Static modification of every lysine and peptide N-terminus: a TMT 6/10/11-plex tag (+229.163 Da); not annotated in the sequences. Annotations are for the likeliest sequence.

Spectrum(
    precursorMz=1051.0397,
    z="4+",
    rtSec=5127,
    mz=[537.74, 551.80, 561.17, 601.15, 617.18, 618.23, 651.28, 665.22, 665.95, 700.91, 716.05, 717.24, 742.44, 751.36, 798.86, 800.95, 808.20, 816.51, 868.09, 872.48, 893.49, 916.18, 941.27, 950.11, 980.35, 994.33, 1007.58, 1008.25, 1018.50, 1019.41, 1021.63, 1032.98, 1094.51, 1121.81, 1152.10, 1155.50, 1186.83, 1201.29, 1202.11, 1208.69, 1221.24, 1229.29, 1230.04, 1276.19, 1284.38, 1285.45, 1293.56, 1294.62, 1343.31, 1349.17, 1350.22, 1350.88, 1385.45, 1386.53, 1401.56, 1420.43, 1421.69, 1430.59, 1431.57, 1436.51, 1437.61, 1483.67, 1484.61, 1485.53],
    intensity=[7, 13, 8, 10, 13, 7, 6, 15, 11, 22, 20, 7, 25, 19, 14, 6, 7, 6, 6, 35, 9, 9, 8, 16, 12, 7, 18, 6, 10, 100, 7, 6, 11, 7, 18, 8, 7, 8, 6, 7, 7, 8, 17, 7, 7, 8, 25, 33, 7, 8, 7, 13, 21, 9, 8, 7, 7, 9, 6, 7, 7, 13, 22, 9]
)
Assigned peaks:
m/z 561.17: y3+ +NAK
m/z 1293.56: y9+
m/z 1430.59: y10+ +H
m/z 716.05: y10++
m/z 800.95: y12++ +GL
m/z 893.49: y14++ +NA
m/z 950.11: y15++ +L
m/z 1007.58: y16++ +D
m/z 1121.81: y18++ +EV
m/z 1230.04: y20++ +SE
m/z 1294.62: y21++ +E
m/z 1350.88: y22++ +L
m/z 551.80: b5++
m/z 700.91: b8++ +VQA
m/z 751.36: b9++ +T
m/z 808.20: b10++ +L
m/z 872.48: b11++ +E
m/z 916.18: b12++ +S
m/z 1094.51: b15++ +EEV
m/z 1152.10: b16++ +D
m/z 1208.69: b17++ +L
m/z 1483.67: b23++ or b9-H2O+
m/z 1431.57: y10+ isotope
Interpretation: KEEQEVQATLESEEVDLNAGLHGNW[Dioxidation]TLENAK - 0.80; another sequence or form - 0.20

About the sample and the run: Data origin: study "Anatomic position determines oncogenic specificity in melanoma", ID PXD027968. Sample: Homo sapiens. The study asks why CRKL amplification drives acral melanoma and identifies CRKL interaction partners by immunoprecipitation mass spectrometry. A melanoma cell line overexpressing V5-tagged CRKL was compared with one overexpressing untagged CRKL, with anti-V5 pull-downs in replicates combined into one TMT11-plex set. The sample: strain: WM3918; material: melanoma cells; genotype: CRKL overexpression; extract: anti-V5 immunoprecipitation; multiplexed groups: V5-tagged CRKL bait (6 replicates) and untagged CRKL control (5 replicates). The proteins had been digested by trypsin. MS2 spectra: CID, acquired on Orbitrap Fusion Lumos. MS2 resolution: low (0.5 m/z tolerance).